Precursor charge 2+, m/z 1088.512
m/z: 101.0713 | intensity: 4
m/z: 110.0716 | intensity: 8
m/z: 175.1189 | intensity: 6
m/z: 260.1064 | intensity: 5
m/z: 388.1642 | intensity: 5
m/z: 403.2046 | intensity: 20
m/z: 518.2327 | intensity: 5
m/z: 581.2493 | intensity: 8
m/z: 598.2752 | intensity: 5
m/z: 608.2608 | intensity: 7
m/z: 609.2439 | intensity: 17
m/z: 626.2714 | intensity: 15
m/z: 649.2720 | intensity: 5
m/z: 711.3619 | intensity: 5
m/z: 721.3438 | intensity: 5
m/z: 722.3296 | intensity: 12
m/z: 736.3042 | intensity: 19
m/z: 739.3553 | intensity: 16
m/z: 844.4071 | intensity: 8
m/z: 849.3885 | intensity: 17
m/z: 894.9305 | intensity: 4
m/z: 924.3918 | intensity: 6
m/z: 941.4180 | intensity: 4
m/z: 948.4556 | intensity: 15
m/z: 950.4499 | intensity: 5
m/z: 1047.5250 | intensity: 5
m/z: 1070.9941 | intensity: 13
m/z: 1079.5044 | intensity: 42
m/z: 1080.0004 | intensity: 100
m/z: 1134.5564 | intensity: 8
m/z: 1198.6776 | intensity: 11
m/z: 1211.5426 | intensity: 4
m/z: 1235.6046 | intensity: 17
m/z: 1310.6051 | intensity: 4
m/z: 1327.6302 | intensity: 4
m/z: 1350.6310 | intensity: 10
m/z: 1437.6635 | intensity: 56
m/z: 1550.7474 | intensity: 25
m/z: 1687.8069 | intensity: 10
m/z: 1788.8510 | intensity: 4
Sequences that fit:
1. QMQTHISDTSVVLSMDNNR 0.99
Elemental formula: C87H146N28O33S2
Calculated monoisotopic mass: 2175.0049 Da
Share of listed intensity explained: 94%
Fragment annotation:
175.1189  y1
403.2046  y3
518.2327  y4
649.2720  y5
736.3042  y6
849.3885  y7
948.4556  y8
1047.5250  y9
1134.5564  y10
1235.6046  y11
1350.6310  y12
1437.6635  y13
1550.7474  y14
1687.8069  y15
844.4071  y15++
1788.8510  y16
894.9305  y16++
260.1064  b2
388.1642  b3
626.2714  b5
739.3553  b6
941.4180  b8
1327.6302  b12
950.4499  y17-NH3++
608.2608  b5-H2O
609.2439  b5-NH3
721.3438  b6-H2O
722.3296  b6-NH3
924.3918  b8-NH3
1211.5426  b11-NH3
1310.6051  b12-NH3
101.0713  a1
598.2752  a5
711.3619  a6
1079.5044  precursor-H2O++
1080.0004  precursor-NH3++
110.0716  immonium H

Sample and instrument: The sample was prepared from Homo sapiens. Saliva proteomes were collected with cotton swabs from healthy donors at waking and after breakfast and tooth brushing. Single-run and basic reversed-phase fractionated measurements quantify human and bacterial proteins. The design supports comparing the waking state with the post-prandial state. Sample details: material: saliva; clinical group: healthy; fraction: 5. Fragmentation = HCD.